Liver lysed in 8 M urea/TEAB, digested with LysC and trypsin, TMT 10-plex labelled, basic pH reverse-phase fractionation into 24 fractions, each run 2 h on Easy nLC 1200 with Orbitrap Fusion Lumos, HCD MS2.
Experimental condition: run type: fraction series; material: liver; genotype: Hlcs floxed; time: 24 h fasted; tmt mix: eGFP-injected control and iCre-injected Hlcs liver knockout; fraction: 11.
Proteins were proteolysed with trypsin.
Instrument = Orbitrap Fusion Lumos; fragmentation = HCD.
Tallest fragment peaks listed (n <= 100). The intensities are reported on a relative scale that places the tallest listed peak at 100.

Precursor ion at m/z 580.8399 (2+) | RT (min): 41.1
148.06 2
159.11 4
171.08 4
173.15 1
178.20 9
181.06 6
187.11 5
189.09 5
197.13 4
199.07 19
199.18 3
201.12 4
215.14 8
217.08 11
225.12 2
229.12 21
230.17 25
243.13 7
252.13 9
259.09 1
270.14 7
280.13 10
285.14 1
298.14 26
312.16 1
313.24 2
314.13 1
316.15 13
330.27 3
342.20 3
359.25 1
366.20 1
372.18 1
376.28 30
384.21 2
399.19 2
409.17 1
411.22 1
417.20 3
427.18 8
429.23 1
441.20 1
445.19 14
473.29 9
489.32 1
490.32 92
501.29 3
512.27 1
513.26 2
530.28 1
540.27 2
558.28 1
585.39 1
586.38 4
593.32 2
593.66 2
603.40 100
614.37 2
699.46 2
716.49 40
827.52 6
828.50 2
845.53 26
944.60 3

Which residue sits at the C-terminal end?
It is lysine (K).

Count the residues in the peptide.
Number of residues: 8.

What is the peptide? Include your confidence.
ESVEIINK[TMT6plex]
P(correct): 99%

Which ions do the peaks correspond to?
y1 376.28, y2 490.32, y3 603.40, y4 716.49, y5 845.53, y6 944.60, b2 217.08, b3 316.15, b4 445.19, b5 558.28, y1-17 359.25, y2-17 473.29, y3-18 585.39, y3-17 586.38, y4-17 699.46, y5-18 827.52, y5-17 828.50, b2-18 199.07, b3-18 298.14, b4-18 427.18, b5-18 540.27, a2 189.09, a4 417.20, a5 530.28, int. SV-28 159.11, int. SV 187.11, int. VE-28 201.12, int. EI-28 215.14, int. EI-18 225.12, int. VE 229.12, int. EI 243.13, int. VEI 342.20, int. SVEI 429.23, whole tag 230.17

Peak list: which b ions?
b2, b3, b4 and b5.

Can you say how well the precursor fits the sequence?
Calculated m/z: 580.8398; error: +0.1 ppm.